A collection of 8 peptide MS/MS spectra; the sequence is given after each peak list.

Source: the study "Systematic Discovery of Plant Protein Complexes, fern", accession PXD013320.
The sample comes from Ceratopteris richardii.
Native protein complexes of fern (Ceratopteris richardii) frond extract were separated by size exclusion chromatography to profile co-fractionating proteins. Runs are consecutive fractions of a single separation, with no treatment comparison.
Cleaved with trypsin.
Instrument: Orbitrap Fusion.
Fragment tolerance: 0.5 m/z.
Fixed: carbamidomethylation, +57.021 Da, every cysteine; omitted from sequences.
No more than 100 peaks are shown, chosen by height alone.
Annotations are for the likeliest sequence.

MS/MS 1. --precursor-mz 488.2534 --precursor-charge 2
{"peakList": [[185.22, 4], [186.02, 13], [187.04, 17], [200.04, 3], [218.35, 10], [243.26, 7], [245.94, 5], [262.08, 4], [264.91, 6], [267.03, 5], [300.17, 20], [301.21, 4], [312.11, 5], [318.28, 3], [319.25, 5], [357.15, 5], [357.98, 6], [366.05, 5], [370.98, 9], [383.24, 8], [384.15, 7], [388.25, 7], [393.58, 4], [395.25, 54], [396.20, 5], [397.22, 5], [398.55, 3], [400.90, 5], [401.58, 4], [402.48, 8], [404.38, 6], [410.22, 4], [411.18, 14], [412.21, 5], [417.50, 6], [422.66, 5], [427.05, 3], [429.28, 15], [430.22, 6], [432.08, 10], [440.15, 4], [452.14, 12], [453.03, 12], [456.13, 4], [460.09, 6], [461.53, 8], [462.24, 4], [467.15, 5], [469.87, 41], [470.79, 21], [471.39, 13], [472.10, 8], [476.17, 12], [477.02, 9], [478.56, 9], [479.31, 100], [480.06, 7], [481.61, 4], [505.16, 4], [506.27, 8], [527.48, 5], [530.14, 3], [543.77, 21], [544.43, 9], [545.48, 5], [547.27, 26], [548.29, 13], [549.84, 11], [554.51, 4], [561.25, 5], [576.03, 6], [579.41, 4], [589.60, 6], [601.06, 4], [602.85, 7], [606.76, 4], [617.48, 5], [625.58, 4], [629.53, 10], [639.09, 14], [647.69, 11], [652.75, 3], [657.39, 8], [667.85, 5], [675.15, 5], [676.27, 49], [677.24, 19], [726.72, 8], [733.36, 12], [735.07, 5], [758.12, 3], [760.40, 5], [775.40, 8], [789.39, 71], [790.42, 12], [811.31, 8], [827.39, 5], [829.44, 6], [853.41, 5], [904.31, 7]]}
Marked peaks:
218.35  y2
319.25  y3
432.08  y4
547.27  y5
676.27  y6
789.39  y7
395.25  y7++
187.04  b2
300.17  b3
429.28  b4
657.39  b6
829.44  b8
411.18  b4-H2O
811.31  b8-H2O
479.31  parent-H2O++
412.21  b4-H2O isotope
430.22  b4 isotope
677.24  y6 isotope
790.42  y7 isotope
Assignment: ADLEDLTAK (0.99)
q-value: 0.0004
Organism: Ceratopteris richardii
Precursor neutral mass: 974.492 Da
Order taken from the database: A1-D2

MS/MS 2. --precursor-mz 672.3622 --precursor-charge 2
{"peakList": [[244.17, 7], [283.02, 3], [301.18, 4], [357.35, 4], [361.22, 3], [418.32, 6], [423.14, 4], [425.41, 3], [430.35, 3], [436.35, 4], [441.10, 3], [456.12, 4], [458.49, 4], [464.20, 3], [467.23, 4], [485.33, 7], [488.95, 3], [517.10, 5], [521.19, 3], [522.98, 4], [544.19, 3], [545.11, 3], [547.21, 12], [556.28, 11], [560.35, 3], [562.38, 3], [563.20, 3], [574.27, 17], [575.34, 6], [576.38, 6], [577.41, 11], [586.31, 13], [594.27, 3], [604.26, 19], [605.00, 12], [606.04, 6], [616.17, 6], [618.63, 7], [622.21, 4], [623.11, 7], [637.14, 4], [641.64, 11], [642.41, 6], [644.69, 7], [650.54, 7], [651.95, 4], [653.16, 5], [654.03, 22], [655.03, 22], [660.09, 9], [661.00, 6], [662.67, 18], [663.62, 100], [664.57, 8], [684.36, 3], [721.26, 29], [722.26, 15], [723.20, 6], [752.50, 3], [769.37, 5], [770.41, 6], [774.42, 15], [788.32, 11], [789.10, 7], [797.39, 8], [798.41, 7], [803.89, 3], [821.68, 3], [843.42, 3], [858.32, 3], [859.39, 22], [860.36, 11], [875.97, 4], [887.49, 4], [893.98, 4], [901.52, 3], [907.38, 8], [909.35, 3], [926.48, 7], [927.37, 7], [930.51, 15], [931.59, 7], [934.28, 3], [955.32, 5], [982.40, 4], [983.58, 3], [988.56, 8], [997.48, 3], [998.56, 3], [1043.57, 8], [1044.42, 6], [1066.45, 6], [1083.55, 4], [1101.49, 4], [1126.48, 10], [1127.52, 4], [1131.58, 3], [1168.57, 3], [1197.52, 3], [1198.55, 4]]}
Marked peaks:
418.32  y4
547.21  y5
788.32  y7
859.39  y8
930.51  y9
1043.57  y10
586.31  y11++
301.18  b3
485.33  b5
556.28  b6
684.36  b7
797.39  b8
926.48  b9
997.48  b10
1126.48  b11
1197.52  b12
770.41  y7-H2O
577.41  y11-H2O++
283.02  b3-H2O
467.23  b5-H2O
663.62  parent-H2O++
860.36  y8 isotope
931.59  y9 isotope
998.56  b10 isotope
1044.42  y10 isotope
1127.52  b11 isotope
Assignment: ATQLAAQLEAEAK (0.99)
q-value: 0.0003
Organism: Ceratopteris richardii
Precursor neutral mass: 1342.710 Da
Order taken from the database: A1-T2

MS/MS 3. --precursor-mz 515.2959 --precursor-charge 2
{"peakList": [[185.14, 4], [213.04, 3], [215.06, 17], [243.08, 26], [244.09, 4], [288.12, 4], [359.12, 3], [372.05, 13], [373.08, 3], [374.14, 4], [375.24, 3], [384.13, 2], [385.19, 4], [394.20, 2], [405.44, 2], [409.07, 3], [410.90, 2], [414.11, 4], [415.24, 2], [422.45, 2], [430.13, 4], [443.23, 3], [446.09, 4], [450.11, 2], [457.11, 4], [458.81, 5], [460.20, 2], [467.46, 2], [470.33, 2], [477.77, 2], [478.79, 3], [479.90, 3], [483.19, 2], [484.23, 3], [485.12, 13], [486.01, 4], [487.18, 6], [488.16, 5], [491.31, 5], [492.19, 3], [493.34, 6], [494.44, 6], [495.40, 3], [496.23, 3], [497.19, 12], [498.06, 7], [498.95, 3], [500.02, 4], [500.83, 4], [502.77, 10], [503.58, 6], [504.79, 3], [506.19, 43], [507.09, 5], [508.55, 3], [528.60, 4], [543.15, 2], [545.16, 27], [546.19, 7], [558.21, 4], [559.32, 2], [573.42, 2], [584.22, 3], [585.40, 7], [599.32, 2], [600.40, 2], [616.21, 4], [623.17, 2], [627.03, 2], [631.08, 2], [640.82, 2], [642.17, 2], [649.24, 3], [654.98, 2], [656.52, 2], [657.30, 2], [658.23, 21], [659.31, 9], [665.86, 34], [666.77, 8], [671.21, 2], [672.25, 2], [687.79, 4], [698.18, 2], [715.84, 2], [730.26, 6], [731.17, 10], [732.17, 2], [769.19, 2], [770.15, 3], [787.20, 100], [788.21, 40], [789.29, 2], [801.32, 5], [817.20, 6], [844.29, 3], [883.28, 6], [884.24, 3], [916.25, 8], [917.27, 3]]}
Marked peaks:
359.12  y3
545.16  y5
658.23  y6
787.20  y7
916.25  y8
372.05  b3
485.12  b4
671.21  b6
883.28  b8
215.06  a2
243.08  b2 or y2-NH3
506.19  parent-H2O++
373.08  b3 isotope
486.01  b4 isotope
546.19  y5 isotope
659.31  y6 isotope
788.21  y7 isotope
884.24  b8 isotope
917.27  y8 isotope
Assignment: LEELGEVLK (0.99)
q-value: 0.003
Precursor neutral mass: 1028.577 Da
Order taken from the database: G5-E6, V7-L8

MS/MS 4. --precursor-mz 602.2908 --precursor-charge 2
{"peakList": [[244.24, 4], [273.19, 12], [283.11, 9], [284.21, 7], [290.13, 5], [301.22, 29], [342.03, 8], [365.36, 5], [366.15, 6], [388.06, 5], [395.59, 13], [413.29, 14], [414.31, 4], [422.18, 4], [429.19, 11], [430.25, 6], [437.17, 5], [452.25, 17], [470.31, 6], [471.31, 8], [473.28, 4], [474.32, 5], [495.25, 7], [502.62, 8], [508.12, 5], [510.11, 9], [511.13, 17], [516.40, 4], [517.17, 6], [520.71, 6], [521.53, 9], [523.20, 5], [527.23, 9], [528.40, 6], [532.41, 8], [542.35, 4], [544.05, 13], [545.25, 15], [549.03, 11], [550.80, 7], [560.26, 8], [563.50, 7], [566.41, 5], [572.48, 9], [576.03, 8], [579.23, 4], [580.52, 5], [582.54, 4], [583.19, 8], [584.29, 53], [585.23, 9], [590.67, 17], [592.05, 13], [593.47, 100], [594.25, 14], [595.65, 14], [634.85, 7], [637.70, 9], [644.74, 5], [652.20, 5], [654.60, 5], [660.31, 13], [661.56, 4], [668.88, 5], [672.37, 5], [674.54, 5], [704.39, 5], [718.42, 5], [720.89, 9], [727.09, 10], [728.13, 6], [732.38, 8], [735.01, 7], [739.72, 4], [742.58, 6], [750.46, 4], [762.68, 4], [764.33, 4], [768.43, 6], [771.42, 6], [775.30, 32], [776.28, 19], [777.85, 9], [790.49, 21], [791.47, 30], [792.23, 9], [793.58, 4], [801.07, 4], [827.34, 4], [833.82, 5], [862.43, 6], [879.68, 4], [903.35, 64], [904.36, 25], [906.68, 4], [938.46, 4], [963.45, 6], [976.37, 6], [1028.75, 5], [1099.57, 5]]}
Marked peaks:
290.13  y2
660.31  y6
775.30  y7
903.35  y8
452.25  y8++
545.25  y9++
301.22  b2
429.19  b3
544.05  b4
283.11  b2-H2O
527.23  b4-NH3
583.19  b5-H2O
584.29  b5-NH3
273.19  a2 or y2-NH3
593.47  parent-H2O++
585.23  b5-NH3 isotope
776.28  y7 isotope
904.36  y8 isotope
Assignment: NWQDGSLLDR (0.99)
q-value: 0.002
Organism: Ceratopteris richardii
Precursor neutral mass: 1202.567 Da
Order taken from the database: G5-L8, D9-R10

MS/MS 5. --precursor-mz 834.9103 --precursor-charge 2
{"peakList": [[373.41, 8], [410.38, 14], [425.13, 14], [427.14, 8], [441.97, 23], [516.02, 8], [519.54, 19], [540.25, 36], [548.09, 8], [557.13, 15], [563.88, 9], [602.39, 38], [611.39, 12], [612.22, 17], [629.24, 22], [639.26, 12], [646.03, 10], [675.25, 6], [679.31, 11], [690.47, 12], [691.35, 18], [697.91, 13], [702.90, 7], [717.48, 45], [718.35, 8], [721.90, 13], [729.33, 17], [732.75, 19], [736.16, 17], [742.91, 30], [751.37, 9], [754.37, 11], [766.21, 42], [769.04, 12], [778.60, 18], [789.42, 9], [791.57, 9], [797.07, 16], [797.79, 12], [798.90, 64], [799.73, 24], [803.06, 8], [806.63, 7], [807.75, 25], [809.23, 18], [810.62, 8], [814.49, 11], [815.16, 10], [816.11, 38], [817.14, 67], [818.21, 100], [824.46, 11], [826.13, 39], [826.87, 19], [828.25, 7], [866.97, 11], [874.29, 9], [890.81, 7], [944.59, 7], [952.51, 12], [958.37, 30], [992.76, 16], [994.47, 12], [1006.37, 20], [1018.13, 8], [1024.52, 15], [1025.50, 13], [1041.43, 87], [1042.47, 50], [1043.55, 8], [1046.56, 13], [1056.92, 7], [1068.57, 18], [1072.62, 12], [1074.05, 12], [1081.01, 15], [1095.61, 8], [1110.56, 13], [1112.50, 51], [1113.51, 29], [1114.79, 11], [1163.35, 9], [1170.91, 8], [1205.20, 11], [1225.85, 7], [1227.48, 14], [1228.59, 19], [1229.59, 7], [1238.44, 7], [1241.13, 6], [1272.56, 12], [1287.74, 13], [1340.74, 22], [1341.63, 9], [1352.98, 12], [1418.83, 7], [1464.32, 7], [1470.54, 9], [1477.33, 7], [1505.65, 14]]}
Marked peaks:
602.39  y6
717.48  y7
944.59  y9
1041.43  y10
1112.50  y11
1227.48  y12
1340.74  y13
824.46  b8
952.51  b9
828.25  y8-NH3
1024.52  y10-NH3
1095.61  y11-NH3
425.13  b4-NH3
540.25  b5-NH3
611.39  b6-NH3
1505.65  b15-NH3
557.13  b5 or y11++
826.13  parent-H2O++
718.35  y7 isotope
1042.47  y10 isotope
1113.51  y11 isotope
1341.63  y13 isotope
Assignment: QAELDAPVQDPATGEK (0.99)
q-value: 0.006
Organism: Ceratopteris richardii
Precursor neutral mass: 1667.806 Da
Order taken from the database: Q1-E3, P11-K16

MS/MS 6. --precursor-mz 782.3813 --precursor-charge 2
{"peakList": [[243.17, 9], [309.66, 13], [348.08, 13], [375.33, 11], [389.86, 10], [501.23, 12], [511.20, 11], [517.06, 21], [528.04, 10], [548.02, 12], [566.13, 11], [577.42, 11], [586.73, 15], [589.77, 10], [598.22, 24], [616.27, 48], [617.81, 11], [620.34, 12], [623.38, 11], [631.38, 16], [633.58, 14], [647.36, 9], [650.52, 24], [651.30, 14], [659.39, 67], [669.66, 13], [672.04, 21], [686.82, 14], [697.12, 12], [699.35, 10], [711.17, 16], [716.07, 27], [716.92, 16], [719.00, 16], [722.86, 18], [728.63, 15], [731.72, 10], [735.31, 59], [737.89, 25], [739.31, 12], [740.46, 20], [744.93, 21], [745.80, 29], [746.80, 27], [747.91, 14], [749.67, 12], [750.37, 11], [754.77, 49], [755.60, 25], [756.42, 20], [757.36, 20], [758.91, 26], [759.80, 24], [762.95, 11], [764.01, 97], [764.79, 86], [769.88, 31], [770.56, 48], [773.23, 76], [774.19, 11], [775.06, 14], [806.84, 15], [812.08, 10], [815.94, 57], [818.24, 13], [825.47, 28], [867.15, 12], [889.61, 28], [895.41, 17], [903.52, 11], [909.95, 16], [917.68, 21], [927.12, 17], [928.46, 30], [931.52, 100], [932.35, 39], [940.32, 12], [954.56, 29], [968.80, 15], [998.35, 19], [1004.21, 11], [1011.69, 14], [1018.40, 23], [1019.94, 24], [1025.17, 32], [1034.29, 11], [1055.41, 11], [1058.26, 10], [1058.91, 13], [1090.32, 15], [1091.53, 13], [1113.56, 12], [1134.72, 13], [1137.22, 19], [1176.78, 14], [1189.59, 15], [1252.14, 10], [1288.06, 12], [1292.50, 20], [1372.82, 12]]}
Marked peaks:
620.34  y5
735.31  y6
931.52  y8
1018.40  y9
1189.59  y11
659.39  y13++
375.33  b4
1292.50  b13
616.27  b7-NH3
773.23  parent-H2O++
932.35  y8 isotope
Assignment: VFGAGNSPVDYQGPR (0.99)
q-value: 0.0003
Organism: Ceratopteris richardii
Precursor neutral mass: 1562.748 Da
Order taken from the database: V1-F2, G3-A4, G5-N6, P8-V9, Y11-G13, P14-R15

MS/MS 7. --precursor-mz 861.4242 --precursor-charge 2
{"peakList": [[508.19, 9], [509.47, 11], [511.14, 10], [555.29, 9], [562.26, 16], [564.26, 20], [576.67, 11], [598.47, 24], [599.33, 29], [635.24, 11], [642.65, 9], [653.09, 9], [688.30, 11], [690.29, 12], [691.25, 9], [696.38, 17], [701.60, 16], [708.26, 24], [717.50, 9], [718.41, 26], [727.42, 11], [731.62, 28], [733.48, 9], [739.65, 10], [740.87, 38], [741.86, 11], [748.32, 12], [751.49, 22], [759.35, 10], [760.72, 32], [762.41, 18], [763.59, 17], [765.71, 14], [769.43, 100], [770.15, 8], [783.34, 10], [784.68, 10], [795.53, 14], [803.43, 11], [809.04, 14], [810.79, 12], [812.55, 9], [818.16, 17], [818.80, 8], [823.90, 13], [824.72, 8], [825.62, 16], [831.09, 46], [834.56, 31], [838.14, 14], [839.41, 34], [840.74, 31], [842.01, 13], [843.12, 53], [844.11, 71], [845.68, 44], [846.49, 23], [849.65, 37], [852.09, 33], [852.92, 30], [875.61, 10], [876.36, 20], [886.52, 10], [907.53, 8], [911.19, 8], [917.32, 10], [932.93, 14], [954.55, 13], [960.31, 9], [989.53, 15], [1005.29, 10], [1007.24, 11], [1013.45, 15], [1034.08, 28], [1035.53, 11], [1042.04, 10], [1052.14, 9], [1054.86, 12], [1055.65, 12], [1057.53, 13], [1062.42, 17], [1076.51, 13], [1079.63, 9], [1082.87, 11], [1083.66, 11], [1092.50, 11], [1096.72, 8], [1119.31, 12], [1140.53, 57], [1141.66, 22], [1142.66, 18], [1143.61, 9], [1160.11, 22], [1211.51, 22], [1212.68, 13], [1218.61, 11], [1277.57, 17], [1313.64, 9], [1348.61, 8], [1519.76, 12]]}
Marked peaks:
718.41  y6
1083.66  y9
1140.53  y10
1211.51  y11
740.87  y14++
769.43  y15++
511.14  b6
1277.57  b13
1348.61  b14
564.26  b7-H2O
839.41  b10-H2O
852.09  parent-H2O++
1141.66  y10 isotope
1212.68  y11 isotope
Assignment: AIGPATAGAM(+15.99)FSWAQAR (0.99)
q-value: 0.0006
Organism: Ceratopteris richardii
Precursor neutral mass: 1720.834 Da
Order taken from the database: A1-I2, P4-T6, A9-F11, S12-W13, Q15-R17

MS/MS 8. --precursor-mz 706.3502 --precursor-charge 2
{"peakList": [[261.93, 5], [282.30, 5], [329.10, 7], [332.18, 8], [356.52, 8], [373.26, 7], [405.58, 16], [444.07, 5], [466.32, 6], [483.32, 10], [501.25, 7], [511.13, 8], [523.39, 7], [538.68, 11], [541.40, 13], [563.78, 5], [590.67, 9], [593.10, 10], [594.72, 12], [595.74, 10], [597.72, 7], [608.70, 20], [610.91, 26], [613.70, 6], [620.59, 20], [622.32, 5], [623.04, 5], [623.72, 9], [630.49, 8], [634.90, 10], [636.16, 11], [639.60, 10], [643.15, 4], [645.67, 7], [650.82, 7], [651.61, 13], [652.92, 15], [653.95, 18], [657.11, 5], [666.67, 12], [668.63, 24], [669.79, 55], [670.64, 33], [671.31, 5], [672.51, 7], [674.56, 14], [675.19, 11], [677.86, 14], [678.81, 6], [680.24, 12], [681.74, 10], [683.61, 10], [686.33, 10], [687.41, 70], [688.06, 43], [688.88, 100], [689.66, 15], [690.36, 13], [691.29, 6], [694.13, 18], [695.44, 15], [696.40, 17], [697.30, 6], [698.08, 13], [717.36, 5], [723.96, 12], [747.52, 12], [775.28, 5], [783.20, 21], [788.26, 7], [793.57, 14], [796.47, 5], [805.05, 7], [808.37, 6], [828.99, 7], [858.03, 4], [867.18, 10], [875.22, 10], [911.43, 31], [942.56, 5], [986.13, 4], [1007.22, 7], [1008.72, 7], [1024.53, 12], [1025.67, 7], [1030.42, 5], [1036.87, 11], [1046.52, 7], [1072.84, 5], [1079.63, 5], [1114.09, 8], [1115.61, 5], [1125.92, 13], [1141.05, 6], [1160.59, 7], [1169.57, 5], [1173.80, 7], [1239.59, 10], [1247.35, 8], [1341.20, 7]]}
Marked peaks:
695.44  y7
796.47  y8
911.43  y9
1024.53  y10
1239.59  y12
620.59  y12++
501.25  b5
717.36  b7
1079.63  b11
483.32  b5-H2O
1160.59  b12-H2O
1025.67  y10 isotope
Assignment: ATSQLDTSTSSVSK (0.99)
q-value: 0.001
Organism: Ceratopteris richardii
Precursor neutral mass: 1410.686 Da
Order taken from the database: A1-T2, S3-Q4, S8-S11, V12-K14